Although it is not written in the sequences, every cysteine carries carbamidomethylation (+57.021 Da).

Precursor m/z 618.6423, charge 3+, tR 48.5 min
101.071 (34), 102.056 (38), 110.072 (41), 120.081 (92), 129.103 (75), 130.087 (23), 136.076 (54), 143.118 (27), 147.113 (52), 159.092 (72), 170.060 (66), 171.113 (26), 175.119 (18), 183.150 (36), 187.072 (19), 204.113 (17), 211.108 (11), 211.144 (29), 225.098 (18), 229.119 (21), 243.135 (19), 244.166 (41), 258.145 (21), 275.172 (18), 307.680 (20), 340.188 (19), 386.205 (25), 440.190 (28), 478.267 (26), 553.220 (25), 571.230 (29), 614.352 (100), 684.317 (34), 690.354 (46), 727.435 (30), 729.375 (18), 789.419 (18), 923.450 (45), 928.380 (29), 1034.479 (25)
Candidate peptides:
- HSQSMLEDAQLPLEQK: 0.99
Explained intensity: 48%
Backbone bonds with an ion: 9 of 15
Precursor neutral mass: 1852.905 Da
Order taken from the database: H1-S2, Q3-S4, E7-D8, A9-Q10, P12-E14
Ions assigned: 101.07 = imm(Q); 102.06 = imm(E); 110.07 = imm(H); 129.10 = y1-H2O; 130.09 = y1-NH3; 147.11 = y1; 225.10 = b2; 258.15 = y2-NH3; 275.17 = y2; 307.68 = y5^2; 340.19 = int PLE; 386.21 = y3-H2O; 440.19 = b4; 553.22 = b5-H2O; 571.23 = b5; 614.35 = y5; 684.32 = b6; 727.44 = y6; 928.38 = b8

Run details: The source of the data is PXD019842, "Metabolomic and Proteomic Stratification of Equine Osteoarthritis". Sample origin: Equus caballus. Sample conditions: material: synovial fluid; extract: ProteoMiner depleted. Peptides were produced with trypsin as the protease. Instrument used: Q Exactive.